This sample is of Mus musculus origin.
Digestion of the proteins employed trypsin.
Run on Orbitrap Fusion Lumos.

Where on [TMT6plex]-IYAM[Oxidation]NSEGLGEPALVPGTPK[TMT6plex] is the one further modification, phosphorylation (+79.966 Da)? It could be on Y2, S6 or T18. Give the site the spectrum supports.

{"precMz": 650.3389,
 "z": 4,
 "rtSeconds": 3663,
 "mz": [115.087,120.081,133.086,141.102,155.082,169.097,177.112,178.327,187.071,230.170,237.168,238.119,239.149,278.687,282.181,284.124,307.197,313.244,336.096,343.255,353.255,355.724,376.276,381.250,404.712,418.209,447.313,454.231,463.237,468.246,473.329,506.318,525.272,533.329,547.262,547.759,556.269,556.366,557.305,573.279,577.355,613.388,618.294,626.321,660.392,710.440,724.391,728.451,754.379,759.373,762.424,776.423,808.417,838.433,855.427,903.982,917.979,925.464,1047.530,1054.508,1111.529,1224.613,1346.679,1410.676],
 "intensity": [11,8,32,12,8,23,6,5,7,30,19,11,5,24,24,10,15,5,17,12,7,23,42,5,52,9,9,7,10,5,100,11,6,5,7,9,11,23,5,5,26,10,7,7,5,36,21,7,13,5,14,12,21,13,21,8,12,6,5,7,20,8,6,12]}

ion(s): y5++ at 404.712, y5+ at 808.417 and b8+ at 1111.529 | fits: T18 | does not fit: S6. Evidence: y5++ at 404.712, b3+ at 577.355 and y5+ at 808.417. Fits T18. Does not fit Y2. Position of the modification: T18. Written out: [TMT6plex]-IYAM[Oxidation]NSEGLGEPALVPGT[Phospho]PK[TMT6plex].

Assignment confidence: 99%
Fragment annotation: 141.102 (int PA-CO) | 155.082 (int PG) | 169.097 (int PA) | 187.071 (int EG) | 230.170 (tag ion) | 237.168 (y2++) | 278.687 (y3-H3PO4++) | 282.181 (int PAL) | 284.124 (int GEP) | 307.197 (y4-H3PO4++) | 336.096 (int PGT[Phospho]) | 343.255 (b1+) | 355.724 (y5-H3PO4++) | 376.276 (y1+) | 381.250 (int PALV) | 404.712 (y5++) | 473.329 (y2+) | 506.318 (b2+) | 556.366 (y3-H3PO4+) | 577.355 (b3+) | 613.388 (y4-H3PO4+) | 660.392 (b4-CH4SO+) | 710.440 (y5-H3PO4+) | 724.391 (b4+) | 808.417 (y5+) | 838.433 (b5+) | 925.464 (b6+) | 1047.530 (b8-CH4SO+) | 1054.508 (b7+) | 1111.529 (b8+) | 1224.613 (b9+) | 1346.679 (b11-CH4SO+) | 1410.676 (b11+)